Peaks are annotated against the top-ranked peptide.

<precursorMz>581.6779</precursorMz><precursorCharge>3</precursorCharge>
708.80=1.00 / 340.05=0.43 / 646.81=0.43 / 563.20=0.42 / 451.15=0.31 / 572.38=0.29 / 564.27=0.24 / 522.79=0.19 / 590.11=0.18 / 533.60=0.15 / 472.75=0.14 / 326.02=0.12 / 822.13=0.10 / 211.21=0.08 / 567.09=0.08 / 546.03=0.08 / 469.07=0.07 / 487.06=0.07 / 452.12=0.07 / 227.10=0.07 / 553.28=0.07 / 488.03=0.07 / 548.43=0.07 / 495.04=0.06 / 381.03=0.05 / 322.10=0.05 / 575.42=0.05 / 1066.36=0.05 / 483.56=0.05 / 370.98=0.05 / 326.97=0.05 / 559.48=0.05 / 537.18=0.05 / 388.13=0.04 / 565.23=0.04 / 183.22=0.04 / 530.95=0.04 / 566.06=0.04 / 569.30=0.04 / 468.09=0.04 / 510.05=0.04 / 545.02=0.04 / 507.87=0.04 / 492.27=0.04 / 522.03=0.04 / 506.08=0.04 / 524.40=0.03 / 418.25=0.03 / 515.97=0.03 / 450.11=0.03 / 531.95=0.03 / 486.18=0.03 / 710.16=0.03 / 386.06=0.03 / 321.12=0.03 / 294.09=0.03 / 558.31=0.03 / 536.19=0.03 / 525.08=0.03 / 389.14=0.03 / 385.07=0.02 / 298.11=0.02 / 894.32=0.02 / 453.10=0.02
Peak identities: 451.15 y1, 533.60 b7²⁺, 590.11 b8²⁺, 646.81 b9²⁺ or y9²⁺, 1066.36 b7
Top candidate: (+304.21)-FGDDVVEIIK(+304.21) (prob. 0.65); or (+304.21)-M(+15.99)GLSLEDIIK(+304.21) (prob. 0.25)
Precursor neutral mass: 1742.012 Da

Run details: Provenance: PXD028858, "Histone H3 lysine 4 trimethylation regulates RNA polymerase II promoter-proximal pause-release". Origin (species): Mus musculus. Proteins were cut into peptides with trypsin. These are CID spectra acquired on Orbitrap Fusion Lumos. Fragment tolerance: 0.5 m/z.